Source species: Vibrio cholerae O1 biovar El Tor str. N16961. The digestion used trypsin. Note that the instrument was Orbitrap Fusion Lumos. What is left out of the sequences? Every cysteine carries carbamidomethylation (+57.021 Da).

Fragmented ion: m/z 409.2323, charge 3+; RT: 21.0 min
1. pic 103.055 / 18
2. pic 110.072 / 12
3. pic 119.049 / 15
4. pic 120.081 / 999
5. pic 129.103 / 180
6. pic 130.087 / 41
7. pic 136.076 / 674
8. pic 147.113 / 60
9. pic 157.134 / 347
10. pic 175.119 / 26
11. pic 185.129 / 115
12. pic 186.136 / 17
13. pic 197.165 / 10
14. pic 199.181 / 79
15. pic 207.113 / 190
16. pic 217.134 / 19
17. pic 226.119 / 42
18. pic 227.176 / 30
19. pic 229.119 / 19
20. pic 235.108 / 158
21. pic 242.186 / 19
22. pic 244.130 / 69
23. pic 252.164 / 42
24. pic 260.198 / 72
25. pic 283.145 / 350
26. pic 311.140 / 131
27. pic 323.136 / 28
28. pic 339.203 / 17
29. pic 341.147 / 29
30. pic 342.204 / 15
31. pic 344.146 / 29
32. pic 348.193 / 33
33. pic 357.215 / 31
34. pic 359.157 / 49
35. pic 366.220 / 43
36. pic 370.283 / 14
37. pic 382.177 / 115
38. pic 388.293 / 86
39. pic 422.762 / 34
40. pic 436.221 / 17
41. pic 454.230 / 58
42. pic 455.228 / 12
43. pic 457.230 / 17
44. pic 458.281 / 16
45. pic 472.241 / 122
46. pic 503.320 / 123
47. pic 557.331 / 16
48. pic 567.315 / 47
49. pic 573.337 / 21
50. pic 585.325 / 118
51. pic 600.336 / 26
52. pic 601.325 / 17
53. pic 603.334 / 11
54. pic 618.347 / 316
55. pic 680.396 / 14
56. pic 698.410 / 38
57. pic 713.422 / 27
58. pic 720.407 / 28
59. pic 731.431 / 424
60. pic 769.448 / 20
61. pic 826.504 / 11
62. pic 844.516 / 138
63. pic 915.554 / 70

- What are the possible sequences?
  FYALLDDKLK (99%)

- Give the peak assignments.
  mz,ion
120.081,F immonium
129.103,y1-H2O
130.087,y1-NH3
136.076,Y immonium
147.113,y1
157.134,int(AL-CO)
185.129,int(AL)
186.136,y3-NH3++
199.181,int(LL-CO)
207.113,int(YA-CO)
227.176,int(LL)
229.119,int(LD)
235.108,int(YA)
242.186,y2-H2O
244.130,int(DK)
252.164,y4++
260.198,y2
283.145,a2
311.140,b2
342.204,int(LLD)
344.146,int(LDD)
348.193,int(YAL)
357.215,y6-H2O++
359.157,int(DDK)
366.220,y6++
370.283,y3-H2O
382.177,b3
388.293,y3
422.762,y7++
457.230,int(LLDD)
458.281,y8++
472.241,int(LDDK)
503.320,y4
600.336,y5-H2O
601.325,y5-NH3
618.347,y5
713.422,y6-H2O
731.431,y6
826.504,y7-H2O
844.516,y7
915.554,y8